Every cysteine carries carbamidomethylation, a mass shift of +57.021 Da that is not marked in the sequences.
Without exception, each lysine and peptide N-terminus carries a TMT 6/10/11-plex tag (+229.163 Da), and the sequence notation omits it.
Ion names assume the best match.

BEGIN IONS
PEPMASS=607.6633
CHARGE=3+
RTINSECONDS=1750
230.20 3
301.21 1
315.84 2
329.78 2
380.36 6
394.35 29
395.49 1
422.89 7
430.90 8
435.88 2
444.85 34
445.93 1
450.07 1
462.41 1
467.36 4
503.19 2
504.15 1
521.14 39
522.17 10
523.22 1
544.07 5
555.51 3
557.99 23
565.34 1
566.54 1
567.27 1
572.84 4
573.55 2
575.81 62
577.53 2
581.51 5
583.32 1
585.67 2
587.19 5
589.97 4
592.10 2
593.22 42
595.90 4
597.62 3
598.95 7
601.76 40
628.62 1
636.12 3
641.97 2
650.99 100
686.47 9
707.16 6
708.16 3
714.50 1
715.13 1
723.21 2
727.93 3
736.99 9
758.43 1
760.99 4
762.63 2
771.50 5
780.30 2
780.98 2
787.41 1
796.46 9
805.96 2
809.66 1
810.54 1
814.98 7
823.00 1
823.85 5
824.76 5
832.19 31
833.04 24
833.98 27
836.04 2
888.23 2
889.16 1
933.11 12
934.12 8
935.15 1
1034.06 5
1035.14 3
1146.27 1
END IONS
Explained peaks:
b2++ 329.78
b3++ 394.35
b4++ 444.85
y9++ 467.36
y5 521.14
y5 13C 522.17
b6++ 557.99
b7++ 593.22
precursor-H2O+++ 601.76
y6 636.12
b8++ 650.99
b9++ 686.47
y7 707.16
y7 13C 708.16
b10++ 736.99
y12++ 760.99
b11++ 780.30
b12++ 823.85
y9 933.11
y9 13C 934.12
ID: AKETPEADATSSR 0.99
PTMs: only the fixed ones | Chemical formula: C70[13C]8H131N19[15N]2O28 | Theoretical neutral mass: 1819.9682 Da | Precursor error: -0.0 ppm | Residues whose order the peaks leave open: P5-E6

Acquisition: The sample was obtained from Mus musculus. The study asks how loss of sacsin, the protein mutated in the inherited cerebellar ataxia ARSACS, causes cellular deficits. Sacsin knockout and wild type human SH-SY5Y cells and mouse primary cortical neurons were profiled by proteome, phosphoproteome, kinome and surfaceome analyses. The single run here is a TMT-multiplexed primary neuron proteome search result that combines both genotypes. The proteins had been digested by trypsin. Fragmentation was carried out by CID. Fragment masses are of low resolution, good to about 0.5 m/z.